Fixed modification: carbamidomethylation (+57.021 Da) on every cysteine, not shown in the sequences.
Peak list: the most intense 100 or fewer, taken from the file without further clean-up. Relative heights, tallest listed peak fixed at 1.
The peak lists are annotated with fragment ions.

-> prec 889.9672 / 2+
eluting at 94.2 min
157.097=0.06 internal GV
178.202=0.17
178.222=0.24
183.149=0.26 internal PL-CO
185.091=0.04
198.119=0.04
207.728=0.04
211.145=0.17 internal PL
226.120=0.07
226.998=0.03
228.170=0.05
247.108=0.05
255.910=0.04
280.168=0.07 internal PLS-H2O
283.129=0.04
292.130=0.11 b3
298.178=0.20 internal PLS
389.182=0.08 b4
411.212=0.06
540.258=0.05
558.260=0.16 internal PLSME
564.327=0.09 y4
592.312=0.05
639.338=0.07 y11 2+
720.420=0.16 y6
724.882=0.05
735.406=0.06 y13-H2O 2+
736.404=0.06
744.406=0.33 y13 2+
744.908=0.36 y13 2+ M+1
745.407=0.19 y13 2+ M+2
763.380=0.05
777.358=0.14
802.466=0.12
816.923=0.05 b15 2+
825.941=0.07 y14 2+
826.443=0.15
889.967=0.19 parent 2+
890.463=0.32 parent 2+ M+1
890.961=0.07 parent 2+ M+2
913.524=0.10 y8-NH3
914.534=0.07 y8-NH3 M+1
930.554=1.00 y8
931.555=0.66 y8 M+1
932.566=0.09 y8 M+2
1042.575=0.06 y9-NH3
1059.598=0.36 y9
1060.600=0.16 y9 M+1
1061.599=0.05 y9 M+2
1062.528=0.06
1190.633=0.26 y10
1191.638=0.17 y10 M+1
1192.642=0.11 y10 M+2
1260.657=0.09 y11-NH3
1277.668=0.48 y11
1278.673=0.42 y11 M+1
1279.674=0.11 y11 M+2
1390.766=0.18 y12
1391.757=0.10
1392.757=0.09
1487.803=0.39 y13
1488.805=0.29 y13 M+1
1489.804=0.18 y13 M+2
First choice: GAYPLSMEPIGVRFNK (very high, 99%)
Mods: none; Formula: C81H127N21O22S; Calculated mass: 1777.9185 Da; Precursor error: +0.7 ppm; Intensity explained: 82%; Bond coverage: 10 of 15; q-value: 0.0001; Precursor neutral mass: 1777.920 Da; Stretches of unproven order: G1-A2, P9-I10, G11-V12, R13-N15

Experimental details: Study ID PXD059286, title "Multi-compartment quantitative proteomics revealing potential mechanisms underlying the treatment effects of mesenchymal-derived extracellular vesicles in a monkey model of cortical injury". Source organism: Macaca mulatta. Sample conditions: material: depleted plasma; health: cortical injury of primary motor cortex; time: 14 days after injury (before second infusion). Peptides were generated by digestion with trypsin. Note that the data were acquired on Orbitrap Fusion Lumos with HCD fragmentation.